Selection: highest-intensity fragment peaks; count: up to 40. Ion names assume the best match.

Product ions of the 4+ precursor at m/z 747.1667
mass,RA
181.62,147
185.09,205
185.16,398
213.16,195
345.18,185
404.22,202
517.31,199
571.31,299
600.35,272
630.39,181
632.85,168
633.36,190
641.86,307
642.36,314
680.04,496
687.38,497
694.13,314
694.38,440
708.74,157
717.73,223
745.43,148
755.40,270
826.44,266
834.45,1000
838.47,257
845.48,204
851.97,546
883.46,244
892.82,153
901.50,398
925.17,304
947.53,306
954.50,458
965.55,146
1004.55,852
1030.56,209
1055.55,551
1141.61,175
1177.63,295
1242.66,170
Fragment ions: 404.22 y3; 517.31 y4; 630.39 y5; 845.48 y7; 1030.56 y9; 1177.63 y10; 745.43 y13++; 838.47 y15++; 892.82 y23+++; 925.17 y24+++; 694.13 y24++++; 213.16 b2; 185.16 a2; 694.38 y24++++ M+1
Potential peptides: {"VLPSIC(+57.02)NEVLK(+57.02)SVIAKFNASQLITQR": "25%", "(+57.02)-VLPSIC(+57.02)NEVLKSVIAKFNASQLITQR": "5%"}
Same sequence; the site is what is uncertain.
Measured neutral mass: 2984.638 Da

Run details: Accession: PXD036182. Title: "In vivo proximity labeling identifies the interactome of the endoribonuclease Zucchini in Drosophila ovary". organism=Drosophila melanogaster. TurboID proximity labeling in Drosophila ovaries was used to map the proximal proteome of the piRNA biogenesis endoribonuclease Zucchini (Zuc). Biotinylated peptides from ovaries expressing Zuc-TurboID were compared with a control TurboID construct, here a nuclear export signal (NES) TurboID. The sample: material: ovary; genotype: transgenic Zucchini-TurboID; treatment: bait: Zucchini-TurboID; extract: streptavidin-enriched biotinylated peptides. Proteins were proteolysed with trypsin. The instrument in this experiment was Orbitrap Eclipse; ions were fragmented by HCD.